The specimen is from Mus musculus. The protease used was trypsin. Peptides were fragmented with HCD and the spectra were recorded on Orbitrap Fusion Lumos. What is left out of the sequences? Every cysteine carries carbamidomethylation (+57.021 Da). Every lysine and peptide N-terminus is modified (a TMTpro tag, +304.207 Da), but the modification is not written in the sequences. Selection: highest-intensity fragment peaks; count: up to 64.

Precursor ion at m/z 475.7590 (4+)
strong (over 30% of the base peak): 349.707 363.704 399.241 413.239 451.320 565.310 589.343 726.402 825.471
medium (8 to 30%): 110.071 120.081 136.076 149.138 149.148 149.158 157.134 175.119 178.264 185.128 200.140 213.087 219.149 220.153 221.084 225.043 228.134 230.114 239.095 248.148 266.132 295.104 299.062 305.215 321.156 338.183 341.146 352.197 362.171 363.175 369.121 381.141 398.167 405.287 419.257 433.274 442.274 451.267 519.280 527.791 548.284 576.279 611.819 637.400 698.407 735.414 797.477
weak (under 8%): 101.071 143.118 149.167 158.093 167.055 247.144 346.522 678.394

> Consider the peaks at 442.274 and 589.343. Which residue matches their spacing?
Observed difference: 147.069. Matching residue: phenylalanine (F). Residue mass: 147.068.

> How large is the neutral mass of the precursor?
Taking the proton mass 1.00728 off the m/z and then multiplying by 4 gives 1899.007 Da.

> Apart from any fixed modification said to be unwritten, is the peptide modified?
No, nothing to report.

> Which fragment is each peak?
imm Q (101.07), imm H (110.07), imm F (120.08), imm Y (136.08), y1-NH3 (158.09), y1 (175.12), int IN-CO (200.14), int PD (213.09), int IN (228.13), cleaved tag (305.22), y2-NH3 (321.16), y2 (338.18), int PDQ (341.15), b6^3 (346.52), b3^2 (363.70), int PDQG (398.17), b4^2 (413.24), b1 (442.27), y3 (451.27), b6^2 (519.28), y4-NH3 (548.28), y4 (565.31), b2 (589.34), b8^2 (611.82), y5 (678.39), a3 (698.41), b3 (726.40), y6 (735.41), a4 (797.48), b4 (825.47)

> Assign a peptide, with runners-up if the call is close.
#1 HFHVPDQGINIYR (prob. 99%)

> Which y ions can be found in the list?
y1, y2, y3, y4, y5 and y6.